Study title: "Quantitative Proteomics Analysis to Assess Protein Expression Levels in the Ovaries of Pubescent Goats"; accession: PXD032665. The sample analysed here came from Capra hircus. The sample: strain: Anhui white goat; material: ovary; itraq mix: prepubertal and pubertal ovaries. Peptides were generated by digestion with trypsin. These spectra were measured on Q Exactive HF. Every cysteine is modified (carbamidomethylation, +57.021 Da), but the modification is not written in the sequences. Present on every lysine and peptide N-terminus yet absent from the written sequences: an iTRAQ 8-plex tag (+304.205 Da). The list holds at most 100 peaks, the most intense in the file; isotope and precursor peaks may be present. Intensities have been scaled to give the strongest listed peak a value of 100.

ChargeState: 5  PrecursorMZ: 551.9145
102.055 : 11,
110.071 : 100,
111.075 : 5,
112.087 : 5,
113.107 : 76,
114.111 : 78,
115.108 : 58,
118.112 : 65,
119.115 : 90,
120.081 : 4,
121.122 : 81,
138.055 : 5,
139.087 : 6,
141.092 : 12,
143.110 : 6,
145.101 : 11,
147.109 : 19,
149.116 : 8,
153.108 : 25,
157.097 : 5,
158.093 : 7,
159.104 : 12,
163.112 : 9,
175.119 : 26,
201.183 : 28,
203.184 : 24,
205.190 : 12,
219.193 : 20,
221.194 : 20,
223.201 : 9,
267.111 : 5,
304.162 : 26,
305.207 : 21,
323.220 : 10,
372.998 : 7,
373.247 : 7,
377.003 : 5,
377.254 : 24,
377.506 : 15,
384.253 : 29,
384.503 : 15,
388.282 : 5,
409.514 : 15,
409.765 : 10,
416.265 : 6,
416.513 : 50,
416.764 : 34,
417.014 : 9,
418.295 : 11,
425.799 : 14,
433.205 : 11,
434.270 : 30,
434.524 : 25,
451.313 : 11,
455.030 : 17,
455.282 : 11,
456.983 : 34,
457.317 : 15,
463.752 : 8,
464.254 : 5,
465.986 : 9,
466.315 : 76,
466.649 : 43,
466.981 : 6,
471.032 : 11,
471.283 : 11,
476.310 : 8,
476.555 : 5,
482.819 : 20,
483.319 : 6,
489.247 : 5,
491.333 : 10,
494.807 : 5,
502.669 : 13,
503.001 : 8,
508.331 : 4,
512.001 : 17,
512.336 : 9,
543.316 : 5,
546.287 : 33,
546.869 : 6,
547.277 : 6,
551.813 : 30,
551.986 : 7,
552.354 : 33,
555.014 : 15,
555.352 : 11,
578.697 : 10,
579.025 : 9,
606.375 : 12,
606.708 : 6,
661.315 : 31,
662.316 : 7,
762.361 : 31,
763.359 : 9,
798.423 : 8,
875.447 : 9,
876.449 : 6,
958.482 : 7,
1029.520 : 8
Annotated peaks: H immonium (110.071), reporter ion (119.115), reporter ion (121.122), reporter ion (114.111), reporter ion (113.107), b4^3 (466.315), reporter ion (118.112), reporter ion (115.108), b4^3 M+1 (466.649), y4 (546.287), y5 (661.315), y6 (762.361), y2 (304.162), y1 (175.119), b3^2 (482.819), b5^3 (512.001), b6^3 (555.014), b2^2 (425.799), b1 (418.295), y3 (433.205), b6^3 M+1 (555.352), E immonium (102.055), b7^3 (578.697), y6 M+1 (763.359), y7 (875.447), b7^3 M+1 (579.025), b5^3 M+1 (512.336), y9-CH4SO (1029.520), y5 M+1 (662.316), y1-NH3 (158.093), y8-CH4SO (958.482), y7 M+1 (876.449), b4^3 M+2 (466.981), b3^2 M+1 (483.319), R-NH3 immonium (112.087), H immonium M+1 (111.075)
Potential peptides:
* LKNKHEAM[Oxidation]ITDLEER: 0.99
Modifications: oxidation on M8
Monoisotopic mass: 2754.5466 Da
Precursor error: -3.8 ppm
Matched intensity: 55%
Bond coverage: 14 of 14
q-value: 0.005
Residues whose order the peaks leave open: none